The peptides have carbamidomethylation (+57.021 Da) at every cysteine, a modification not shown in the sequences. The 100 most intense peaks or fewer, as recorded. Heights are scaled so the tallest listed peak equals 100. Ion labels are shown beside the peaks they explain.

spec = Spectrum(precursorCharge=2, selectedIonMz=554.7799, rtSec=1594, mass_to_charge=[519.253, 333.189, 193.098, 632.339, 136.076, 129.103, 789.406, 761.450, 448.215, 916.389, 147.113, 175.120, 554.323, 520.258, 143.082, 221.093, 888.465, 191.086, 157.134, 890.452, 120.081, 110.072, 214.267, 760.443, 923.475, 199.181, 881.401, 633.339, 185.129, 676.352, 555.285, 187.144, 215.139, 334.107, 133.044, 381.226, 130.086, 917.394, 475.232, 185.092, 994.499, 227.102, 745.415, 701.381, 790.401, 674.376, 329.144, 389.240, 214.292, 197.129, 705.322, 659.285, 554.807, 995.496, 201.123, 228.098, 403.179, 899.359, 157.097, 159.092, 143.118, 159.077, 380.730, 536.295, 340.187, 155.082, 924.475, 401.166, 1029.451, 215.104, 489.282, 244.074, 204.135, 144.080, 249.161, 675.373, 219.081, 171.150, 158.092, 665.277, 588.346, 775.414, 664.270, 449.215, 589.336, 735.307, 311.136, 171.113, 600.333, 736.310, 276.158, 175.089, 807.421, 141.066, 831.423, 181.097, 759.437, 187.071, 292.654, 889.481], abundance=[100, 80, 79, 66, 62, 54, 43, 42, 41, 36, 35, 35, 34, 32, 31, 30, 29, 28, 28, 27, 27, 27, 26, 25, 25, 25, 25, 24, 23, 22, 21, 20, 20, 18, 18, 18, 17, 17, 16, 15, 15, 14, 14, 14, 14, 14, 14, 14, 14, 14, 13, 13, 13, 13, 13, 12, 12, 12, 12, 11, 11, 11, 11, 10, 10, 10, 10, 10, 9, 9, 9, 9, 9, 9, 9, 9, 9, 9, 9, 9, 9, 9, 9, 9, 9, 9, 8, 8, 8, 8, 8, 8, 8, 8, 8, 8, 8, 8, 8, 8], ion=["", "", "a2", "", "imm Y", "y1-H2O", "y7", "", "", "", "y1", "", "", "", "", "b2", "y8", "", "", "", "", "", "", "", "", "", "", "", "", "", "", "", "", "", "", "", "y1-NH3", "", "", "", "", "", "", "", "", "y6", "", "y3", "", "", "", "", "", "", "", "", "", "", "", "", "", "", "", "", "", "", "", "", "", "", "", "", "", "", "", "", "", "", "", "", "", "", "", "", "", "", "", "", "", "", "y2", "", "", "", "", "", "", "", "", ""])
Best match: GYVDEGVIEK, 99%
Modified residues: none | Calculated mass: 1107.5448 Da | Precursor mass error: +0.4 ppm | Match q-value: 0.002 | Source protein: Pseudouridylate synthase 1 homolog (pus1, F1QWW1) | Protein's organism: Danio rerio | Precursor neutral mass: 1107.545 Da | Order not shown by the fragments: G1-Y2, E5-V7

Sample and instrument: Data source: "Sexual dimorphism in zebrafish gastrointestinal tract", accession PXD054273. Organism of origin: Danio rerio. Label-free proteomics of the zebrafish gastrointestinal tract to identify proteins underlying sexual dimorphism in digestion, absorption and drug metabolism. Sample conditions: material: gastrointestinal tract. Protein digestion was performed with trypsin. How were the spectra acquired? On Q Exactive HF, using HCD.